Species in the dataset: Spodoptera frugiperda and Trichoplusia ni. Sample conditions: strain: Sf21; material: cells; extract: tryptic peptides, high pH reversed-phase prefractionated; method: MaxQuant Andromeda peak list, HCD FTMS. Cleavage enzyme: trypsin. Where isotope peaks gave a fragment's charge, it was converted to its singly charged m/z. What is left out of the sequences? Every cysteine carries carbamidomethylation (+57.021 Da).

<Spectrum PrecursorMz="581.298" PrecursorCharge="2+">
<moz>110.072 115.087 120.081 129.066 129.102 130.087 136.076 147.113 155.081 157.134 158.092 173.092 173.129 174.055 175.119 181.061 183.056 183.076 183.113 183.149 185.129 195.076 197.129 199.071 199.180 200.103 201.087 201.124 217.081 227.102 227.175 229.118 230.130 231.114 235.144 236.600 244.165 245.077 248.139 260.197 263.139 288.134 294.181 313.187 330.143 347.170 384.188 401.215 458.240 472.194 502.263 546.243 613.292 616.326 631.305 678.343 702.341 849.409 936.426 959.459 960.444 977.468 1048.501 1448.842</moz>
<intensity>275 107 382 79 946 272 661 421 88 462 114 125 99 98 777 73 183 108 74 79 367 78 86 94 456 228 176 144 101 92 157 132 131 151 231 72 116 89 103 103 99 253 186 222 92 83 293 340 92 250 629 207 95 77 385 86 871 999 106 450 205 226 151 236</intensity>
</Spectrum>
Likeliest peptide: LAQFAETPER (secure, 99%)
Elemental formula: C51H80N14O17; Monoisotopic mass: 1160.5826 Da; Explained intensity: 51%; Cleavages seen: 8 of 9; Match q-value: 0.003; Order not fixed by the main ion series: P8-E9
Peak identities: 849.409: y7 | 702.341: y6 | 175.119: y1 | 502.263: y4 | 157.134: a2 | 959.459: y8-18 | 631.305: y5 | 120.081: immonium F | 185.129: b2 | 401.215: y3 | 384.188: y3-17 | 200.103: internal-AQ | 977.468: y8 | 313.187: b3 | 960.444: y8-17 | 201.087: internal-AE | 1048.501: y9 | 173.092: internal-AE-28 | 158.092: y1-17 | 183.076: internal-AE-18 | 613.292: y5-18 | 227.102: internal-PE | 347.170: internal-AQF